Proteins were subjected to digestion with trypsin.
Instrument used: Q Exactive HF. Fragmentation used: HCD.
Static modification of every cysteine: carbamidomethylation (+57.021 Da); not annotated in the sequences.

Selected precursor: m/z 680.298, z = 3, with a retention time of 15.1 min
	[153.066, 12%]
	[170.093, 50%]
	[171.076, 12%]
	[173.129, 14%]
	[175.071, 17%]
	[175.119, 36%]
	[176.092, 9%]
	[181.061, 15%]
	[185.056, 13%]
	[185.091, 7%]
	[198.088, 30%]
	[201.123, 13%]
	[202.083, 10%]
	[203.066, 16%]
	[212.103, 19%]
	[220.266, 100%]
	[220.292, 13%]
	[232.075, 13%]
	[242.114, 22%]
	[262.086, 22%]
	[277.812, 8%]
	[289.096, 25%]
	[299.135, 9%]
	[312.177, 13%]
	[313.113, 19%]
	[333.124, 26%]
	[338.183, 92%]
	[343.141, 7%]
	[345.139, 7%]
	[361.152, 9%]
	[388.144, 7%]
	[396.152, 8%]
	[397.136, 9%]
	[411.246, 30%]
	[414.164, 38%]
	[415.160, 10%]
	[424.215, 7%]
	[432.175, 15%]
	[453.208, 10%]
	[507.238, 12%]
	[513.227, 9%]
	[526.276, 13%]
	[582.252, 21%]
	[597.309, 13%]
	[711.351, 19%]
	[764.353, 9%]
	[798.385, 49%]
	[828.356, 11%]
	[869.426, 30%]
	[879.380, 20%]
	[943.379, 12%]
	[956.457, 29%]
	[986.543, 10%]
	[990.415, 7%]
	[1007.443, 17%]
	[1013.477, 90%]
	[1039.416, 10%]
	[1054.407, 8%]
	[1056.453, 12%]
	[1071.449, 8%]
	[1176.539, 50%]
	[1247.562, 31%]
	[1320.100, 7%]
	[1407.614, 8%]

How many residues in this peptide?
19 residues.

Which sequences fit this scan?
* DSQTVTCAYGSASNADVHR (high)

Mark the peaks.
175.12: y1 | 312.18: y2 | 411.25: y3 | 526.28: y4 | 597.31: y5 | 711.35: y6 | 798.39: y7 | 869.43: y8 | 956.46: y9 | 1013.48: y10 | 507.24: y10++ | 1176.54: y11 | 1247.56: y12 | 1407.61: y13 | 203.07: b2 | 432.18: b4 | 185.06: b2-H2O | 313.11: b3-H2O | 414.16: b4-H2O | 513.23: b5-H2O | 175.07: a2 | 173.13: internal TV-CO | 201.12: internal TV | 202.08: internal SN | 232.08: internal CA | 262.09: internal TC | 333.12: internal TCA | 343.14: internal VTC-H2O | 361.15: internal VTC | 388.14: internal SNAD

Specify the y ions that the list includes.
y1, y2, y3, y4, y5, y6, y7, y8, y9, y10, y11, y12 and y13.

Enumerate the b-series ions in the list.
b2 and b4.